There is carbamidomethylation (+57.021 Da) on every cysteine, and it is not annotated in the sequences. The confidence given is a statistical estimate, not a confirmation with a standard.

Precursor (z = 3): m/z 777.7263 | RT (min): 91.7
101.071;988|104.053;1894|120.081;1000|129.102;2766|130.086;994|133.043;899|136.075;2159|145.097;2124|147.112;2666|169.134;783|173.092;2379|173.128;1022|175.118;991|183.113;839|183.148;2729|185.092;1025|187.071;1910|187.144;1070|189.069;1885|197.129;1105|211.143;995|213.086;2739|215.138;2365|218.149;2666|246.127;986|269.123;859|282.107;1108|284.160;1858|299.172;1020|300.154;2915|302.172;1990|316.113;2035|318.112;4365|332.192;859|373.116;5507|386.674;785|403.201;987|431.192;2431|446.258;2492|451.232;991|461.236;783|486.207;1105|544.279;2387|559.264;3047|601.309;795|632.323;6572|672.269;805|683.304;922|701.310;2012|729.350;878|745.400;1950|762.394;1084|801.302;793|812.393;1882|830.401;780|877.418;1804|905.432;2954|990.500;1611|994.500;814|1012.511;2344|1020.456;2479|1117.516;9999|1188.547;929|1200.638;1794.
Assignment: MGELLGQTVTLAPDCIGEEVAK [0.99]
Modified residues: only the fixed ones | Matched intensity: 72% | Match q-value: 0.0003 | Protein's organism: Phaeodactylum tricornutum | Observed mass: 2330.157 Da | Order not shown by the fragments: M1-G2, V9-L11, G17-E18, E19-V20
Peak labels: 1117.516 y_10+; 632.323 y_6+; 373.116 int(PDC); 318.112 b_3+; 559.264 y_10++; 905.432 y_8+; 300.154 int(GEL); 129.102 y_1-H2O+; 213.086 int(PD); 147.112 y_1+; 218.149 y_2+; 446.258 y_4+; 1020.456 y_9+; 431.192 b_4+; 544.279 b_5+; 215.138 int(TL); 1012.511 b_10-H2O+; 316.113 int(GEE); 302.172 int(TVT); 745.400 y_7+; 187.071 int(GE); 104.053 M immonium; 189.069 b_2+; 812.393 b_8-H2O+; 284.160 int(TVT-H2O); 197.129 int(TL-H2O); 187.144 int(TL-CO); 185.092 int(PD-CO); 299.172 int(LGQ); 130.086 y_1-NH3+; 101.071 Q immonium; 403.201 a_4+; 1188.547 y_11+; 133.043 C(cam) immonium; 729.350 b_7+; 601.309 b_6+; 830.401 b_8+

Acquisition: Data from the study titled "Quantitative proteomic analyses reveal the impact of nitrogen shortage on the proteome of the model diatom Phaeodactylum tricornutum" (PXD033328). The sample derives from Phaeodactylum tricornutum. Recorded for this sample: strain: Pt1 CCMP2561; material: cells; time: 7 days. The peptides come from proteins digested with trypsin. The instrument in this experiment was Q Exactive HF; ions were fragmented by HCD.